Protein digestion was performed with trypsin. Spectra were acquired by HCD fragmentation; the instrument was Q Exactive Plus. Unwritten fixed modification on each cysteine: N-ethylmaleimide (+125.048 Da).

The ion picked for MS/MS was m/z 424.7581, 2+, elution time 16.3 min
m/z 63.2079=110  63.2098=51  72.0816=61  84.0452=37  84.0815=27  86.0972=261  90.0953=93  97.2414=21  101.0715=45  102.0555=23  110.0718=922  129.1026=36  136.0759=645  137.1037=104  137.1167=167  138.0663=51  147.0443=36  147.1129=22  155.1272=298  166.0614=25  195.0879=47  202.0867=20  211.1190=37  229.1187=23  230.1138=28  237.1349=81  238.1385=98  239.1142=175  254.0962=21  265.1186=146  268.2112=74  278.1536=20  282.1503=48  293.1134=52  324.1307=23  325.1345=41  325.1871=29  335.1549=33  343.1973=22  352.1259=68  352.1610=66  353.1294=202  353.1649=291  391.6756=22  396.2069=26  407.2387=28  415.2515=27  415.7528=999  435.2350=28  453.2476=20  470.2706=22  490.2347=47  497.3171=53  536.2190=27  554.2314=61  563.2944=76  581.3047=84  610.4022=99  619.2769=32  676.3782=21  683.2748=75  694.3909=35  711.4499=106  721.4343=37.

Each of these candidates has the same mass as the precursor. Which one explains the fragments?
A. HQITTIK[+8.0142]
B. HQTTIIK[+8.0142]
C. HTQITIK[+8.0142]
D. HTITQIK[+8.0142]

Choice D, HTITQIK[+8.0142]. b and y ions matched: 5 for A, 5 for B, 7 for C and 9 for D.

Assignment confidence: secure, 99%
Fragment ions:
- 84.0452: immonium Q-NH3
- 86.0972: immonium L/I
- 101.0715: immonium Q
- 110.0718: immonium H
- 137.1167: y1-H2O+
- 155.1272: y1+
- 211.1190: a2+
- 230.1138: internal TQ
- 239.1142: b2+
- 268.2112: y2+
- 282.1503: b5-H2O++
- 325.1871: internal ITQ-H2O
- 343.1973: internal ITQ
- 415.7528: precursor-H2O++
- 435.2350: b4-H2O+
- 453.2476: b4+
- 497.3171: y4+
- 563.2944: b5-H2O+
- 581.3047: b5+
- 610.4022: y5+
- 676.3782: b6-H2O+
- 694.3909: b6+
- 711.4499: y6+